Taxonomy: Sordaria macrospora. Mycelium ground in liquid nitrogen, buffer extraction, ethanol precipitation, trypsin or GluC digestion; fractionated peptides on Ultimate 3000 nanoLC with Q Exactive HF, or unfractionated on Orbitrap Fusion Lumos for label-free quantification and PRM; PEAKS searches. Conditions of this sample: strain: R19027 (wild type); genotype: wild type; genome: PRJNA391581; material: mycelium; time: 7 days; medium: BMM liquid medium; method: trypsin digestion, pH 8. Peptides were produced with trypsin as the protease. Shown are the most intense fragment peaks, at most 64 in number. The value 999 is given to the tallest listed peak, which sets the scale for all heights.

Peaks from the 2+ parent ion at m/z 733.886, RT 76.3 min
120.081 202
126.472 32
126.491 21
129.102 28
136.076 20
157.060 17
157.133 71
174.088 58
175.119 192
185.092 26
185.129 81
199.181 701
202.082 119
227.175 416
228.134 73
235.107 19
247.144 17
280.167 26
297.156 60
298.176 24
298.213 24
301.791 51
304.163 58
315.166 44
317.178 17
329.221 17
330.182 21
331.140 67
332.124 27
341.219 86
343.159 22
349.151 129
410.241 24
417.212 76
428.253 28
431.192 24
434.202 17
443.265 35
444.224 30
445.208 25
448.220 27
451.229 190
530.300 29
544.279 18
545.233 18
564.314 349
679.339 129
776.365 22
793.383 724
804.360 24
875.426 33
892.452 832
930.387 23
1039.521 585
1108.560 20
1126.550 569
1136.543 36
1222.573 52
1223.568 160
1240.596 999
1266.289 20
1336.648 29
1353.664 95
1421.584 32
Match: ILNSFVNDIFER
Estimated probability: 99%
Could also be: n/a
Elemental formula: C67H103N17O20 | Intensity explained: 87% | Bond coverage: 10 of 11 | Measured neutral mass: 1465.757 Da | Stretches of unproven order: none
Ions assigned:
120.081 202 imm. F
126.472 32 ?
126.491 21 ?
129.102 28 ?
136.076 20 ?
157.060 17 ?
157.133 71 ?
174.088 58 internal NS-CO
175.119 192 y1
185.092 26 ?
185.129 81 ?
199.181 701 a2
202.082 119 internal NS
227.175 416 b2
228.134 73 internal LN
235.107 19 internal SF
247.144 17 internal FV
280.167 26 ?
297.156 60 internal LNS-H2O
298.176 24 ?
298.213 24 ?
301.791 51 ?
304.163 58 y2
315.166 44 internal LNS
317.178 17 ?
329.221 17 ?
330.182 21 ?
331.140 67 internal NSF-H2O
332.124 27 ?
341.219 86 b3
343.159 22 internal NDI
349.151 129 internal NSF
410.241 24 b4-H2O
417.212 76 ?
428.253 28 b4
431.192 24 ?
434.202 17 y3-NH3
443.265 35 ?
444.224 30 ?
445.208 25 ?
448.220 27 internal NSFV
451.229 190 y3
530.300 29 ?
544.279 18 ?
545.233 18 ?
564.314 349 y4
679.339 129 y5
776.365 22 ?
793.383 724 y6
804.360 24 ?
875.426 33 y7-NH3
892.452 832 y7
930.387 23 ?
1039.521 585 y8
1108.560 20 ?
1126.550 569 y9
1136.543 36 ?
1222.573 52 y10-H2O
1223.568 160 y10-NH3
1240.596 999 y10
1266.289 20 ?
1336.648 29 y11-NH3
1353.664 95 ?
1421.584 32 ?